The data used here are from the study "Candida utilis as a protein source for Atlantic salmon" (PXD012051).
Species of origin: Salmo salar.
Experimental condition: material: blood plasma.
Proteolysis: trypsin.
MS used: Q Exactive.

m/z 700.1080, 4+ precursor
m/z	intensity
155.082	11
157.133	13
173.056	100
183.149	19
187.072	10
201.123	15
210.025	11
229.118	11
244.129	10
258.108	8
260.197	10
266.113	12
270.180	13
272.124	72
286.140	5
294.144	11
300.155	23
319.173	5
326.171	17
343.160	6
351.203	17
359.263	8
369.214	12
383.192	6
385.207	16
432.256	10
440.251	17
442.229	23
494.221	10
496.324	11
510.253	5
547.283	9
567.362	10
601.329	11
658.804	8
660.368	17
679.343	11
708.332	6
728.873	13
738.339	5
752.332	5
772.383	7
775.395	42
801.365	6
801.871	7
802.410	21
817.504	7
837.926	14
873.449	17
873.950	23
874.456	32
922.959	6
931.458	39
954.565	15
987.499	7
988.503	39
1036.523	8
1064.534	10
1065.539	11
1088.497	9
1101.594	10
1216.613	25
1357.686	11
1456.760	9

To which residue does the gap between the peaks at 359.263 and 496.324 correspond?
Subtraction gives 137.061, which matches the residue mass of histidine (H) (137.059).

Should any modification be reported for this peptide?
Yes. What should be reported: carbamylation on the N-terminus and carbamidomethylation on C15.

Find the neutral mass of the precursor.
(m/z − 1.00728) × 4 = 2796.403 Da.

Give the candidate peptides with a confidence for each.
[+43.0058]-EVLGVEGPIDAAFVC[+57.0215]QDHHIAHVIK (confidence 90%)

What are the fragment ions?
* 173.056 = b1
* 244.129 = a2
* 258.108 = DAA internal
* 260.197 = y2
* 270.180 = VLG internal
* 272.124 = b2
* 286.140 = GVE internal
* 300.155 = IDA internal
* 326.171 = PID internal
* 343.160 = GVEG internal
* 359.263 = y3
* 383.192 = VEGP internal
* 385.207 = b3
* 442.229 = b4
* 496.324 = y4
* 567.362 = y5
* 679.343 = y11(2+)
* 728.873 = y12(2+)
* 802.410 = y13(2+)
* 817.504 = y7
* 837.926 = y14(2+)
* 873.449 = y15(2+)
* 873.950 = y15(2+)+i
* 874.456 = y15(2+)+2i
* 954.565 = y8
* 987.499 = y17(2+)
* 1064.534 = y19(2+)
* 1357.686 = y11
* 1456.760 = y12

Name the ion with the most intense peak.
The signal at m/z 173.056 corresponds to b1, namely the first residue (E), charge 1+.

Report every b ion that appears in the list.
b1, b2, b3 and b4.